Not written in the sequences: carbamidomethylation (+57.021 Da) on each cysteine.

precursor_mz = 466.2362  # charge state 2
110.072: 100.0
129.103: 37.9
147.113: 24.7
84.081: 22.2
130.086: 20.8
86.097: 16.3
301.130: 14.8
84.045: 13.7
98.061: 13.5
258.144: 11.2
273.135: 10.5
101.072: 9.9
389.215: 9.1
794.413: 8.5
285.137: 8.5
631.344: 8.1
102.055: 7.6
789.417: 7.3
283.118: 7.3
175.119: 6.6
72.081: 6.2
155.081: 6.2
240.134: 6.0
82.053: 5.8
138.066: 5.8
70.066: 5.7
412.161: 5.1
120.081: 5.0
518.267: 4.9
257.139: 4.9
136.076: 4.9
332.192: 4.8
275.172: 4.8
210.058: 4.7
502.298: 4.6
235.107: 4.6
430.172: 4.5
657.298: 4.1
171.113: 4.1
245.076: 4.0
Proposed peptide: H[Oxidation]FELGGQK
Assignment confidence: 45%
Precursor neutral mass: 930.458 Da
Fragment annotation: y1 at 147.113, y2 at 275.172, y3 at 332.192, y4 at 389.215, y5 at 502.298, y6 at 631.344, b2 at 301.130, b3 at 430.172, b6 at 657.298, y1-H2O at 129.103, y1-NH3 at 130.086, y2-NH3 at 258.144, b2-H2O at 283.118, b3-H2O at 412.161, a2 at 273.135, int LG at 171.113, imm(E-H2O) at 84.045, imm(K-NH3) at 84.081, imm(L/I) at 86.097, imm(Q) at 101.072, imm(E) at 102.055, imm(H) at 110.072, imm(F) at 120.081

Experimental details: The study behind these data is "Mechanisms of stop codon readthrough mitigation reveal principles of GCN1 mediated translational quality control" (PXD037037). The study's record names Caenorhabditis elegans and Homo sapiens. Cleavage enzyme: trypsin. The spectra come from Q Exactive HF, and fragmentation was by HCD.